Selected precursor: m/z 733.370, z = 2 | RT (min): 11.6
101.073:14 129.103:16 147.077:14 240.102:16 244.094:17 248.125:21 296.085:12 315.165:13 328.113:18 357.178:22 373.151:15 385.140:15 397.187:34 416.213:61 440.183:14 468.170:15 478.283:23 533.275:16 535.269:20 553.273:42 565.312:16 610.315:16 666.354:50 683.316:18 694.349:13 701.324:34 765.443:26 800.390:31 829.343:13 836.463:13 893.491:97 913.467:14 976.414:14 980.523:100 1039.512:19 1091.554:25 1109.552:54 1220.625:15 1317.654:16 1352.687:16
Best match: LDQESGAVIHPATQ, 99%
PTMs: none; Molecular formula: C62H100N18O23; Calculated monoisotopic mass: 1464.7209 Da; Bonds covered: 10 of 13; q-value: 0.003; Taxon: Homo sapiens
Fragment matches: 147.077 = y1; 248.125 = y2; 416.213 = y4; 553.273 = y5; 666.354 = y6; 765.443 = y7; 836.463 = y8; 893.491 = y9; 980.523 = y10; 1109.552 = y11; 357.178 = b3; 701.324 = b7; 800.390 = b8; 913.467 = b9; 535.269 = y5-H2O; 1091.554 = y11-H2O; 1220.625 = y12-NH3; 610.315 = y12-H2O 2+; 683.316 = b7-H2O; 244.094 = int DQ; 315.165 = int SGAV; 101.073 = immonium Q

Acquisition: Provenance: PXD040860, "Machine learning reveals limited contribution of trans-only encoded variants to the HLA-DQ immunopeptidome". This sample is of Homo sapiens origin. The sample: run type: fraction series; strain: IHW09013; material: HLA-homozygous B lymphoblastoid cells; medium: RPMI with 15% fetal bovine serum and sodium pyruvate; extract: HLA-DQ-bound peptides (SPVL3 antibody affinity eluate); fraction: RP-HPLC fraction 16. Undigested sample; no protease applied. Analysis was carried out on TripleTOF 5600.